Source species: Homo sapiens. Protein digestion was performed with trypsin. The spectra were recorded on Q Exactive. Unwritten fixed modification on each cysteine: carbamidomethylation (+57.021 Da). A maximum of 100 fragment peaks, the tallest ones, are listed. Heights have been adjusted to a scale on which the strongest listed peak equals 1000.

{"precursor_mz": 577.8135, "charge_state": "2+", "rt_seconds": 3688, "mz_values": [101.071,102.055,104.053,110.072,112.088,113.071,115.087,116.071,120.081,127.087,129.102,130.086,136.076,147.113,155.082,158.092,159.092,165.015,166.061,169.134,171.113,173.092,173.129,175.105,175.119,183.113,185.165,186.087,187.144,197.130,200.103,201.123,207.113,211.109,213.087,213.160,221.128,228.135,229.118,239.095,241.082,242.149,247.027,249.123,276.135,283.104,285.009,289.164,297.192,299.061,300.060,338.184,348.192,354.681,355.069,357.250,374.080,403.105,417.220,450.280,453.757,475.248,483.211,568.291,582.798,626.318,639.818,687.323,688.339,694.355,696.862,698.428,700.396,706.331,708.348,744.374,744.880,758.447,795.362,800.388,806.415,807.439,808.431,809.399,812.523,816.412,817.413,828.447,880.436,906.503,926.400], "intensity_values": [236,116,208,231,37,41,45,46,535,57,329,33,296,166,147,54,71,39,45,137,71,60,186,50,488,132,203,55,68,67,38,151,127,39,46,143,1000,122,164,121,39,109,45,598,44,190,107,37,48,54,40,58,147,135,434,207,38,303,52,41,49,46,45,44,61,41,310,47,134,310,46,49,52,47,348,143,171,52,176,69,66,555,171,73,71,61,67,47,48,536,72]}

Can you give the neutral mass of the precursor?
1153.612 Da, i.e. (m/z − 1.00728) × 2.

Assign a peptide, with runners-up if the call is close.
{"TFVLDEFKR": "98%"}

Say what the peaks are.
imm E at 102.055; imm R-NH3 at 112.088; imm F at 120.081; y1-NH3+ at 158.092; y1+ at 175.119; a2+ at 221.128; b2+ at 249.123; b3+ at 348.192; y3+ at 450.280; y7++ at 453.757; y5+ at 694.355; y6+ at 807.439; y7+ at 906.503

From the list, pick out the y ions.
y1, y3, y5, y6 and y7.

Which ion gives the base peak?
For m/z 221.128, the assignment is a2+: the first 2 residues (TF), charge 1+, minus CO.

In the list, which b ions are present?
b2 and b3.

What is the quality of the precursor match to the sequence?
m/z (calc) = 577.8139; error = -0.6 ppm.